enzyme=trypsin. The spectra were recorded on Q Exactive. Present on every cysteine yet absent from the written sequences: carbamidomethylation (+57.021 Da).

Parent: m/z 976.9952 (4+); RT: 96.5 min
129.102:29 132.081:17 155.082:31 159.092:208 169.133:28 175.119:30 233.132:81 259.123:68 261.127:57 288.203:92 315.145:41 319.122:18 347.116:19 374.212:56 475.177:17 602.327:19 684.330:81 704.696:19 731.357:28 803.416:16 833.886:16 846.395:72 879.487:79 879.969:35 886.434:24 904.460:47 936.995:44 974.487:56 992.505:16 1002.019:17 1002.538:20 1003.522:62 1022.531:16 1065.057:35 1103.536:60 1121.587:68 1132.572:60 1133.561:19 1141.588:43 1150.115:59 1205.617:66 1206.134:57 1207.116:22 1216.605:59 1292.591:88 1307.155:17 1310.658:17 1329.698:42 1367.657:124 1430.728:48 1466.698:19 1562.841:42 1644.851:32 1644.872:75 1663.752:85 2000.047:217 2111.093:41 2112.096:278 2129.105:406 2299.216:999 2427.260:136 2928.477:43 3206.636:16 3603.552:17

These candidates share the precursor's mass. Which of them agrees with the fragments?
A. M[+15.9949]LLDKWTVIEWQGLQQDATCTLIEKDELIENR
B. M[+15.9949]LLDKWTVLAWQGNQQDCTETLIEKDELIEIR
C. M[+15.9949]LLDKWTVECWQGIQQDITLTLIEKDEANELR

Answer: C (M[+15.9949]LLDKWTVECWQGIQQDITLTLIEKDEANELR). Per candidate, the matched b and y ions number 6 for A, 7 for B and 28 for C.

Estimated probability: 99%
Fragment annotation: immonium W = 159.092, y1 = 175.119, a2 = 233.132, b2 = 261.127, y2 = 288.203, int(WQ) = 315.145, int(CW-CO) = 319.122, int(CW) = 347.116, b3 = 374.212, int(CWQ) = 475.177, y5 = 602.327, y6 = 731.357, b6 = 803.416, y7 = 846.395, y15^2 = 879.487, b7-H2O = 886.434, b7 = 904.460, y16^2 = 936.995, y8 = 974.487, y17-NH3^2 = 992.505, b8 = 1003.522, y18^2 = 1065.057, y9 = 1103.536, y19^2 = 1121.587, b9 = 1132.572, y20-NH3^2 = 1141.588, y20^2 = 1150.115, y21-NH3^2 = 1205.617, y10 = 1216.605, b10 = 1292.591, y22^2 = 1307.155, y11 = 1329.698, y12 = 1430.728, y14 = 1644.872, b13 = 1663.752, y18-H2O = 2111.093, y18-NH3 = 2112.096, y18 = 2129.105, y20 = 2299.216, y21 = 2427.260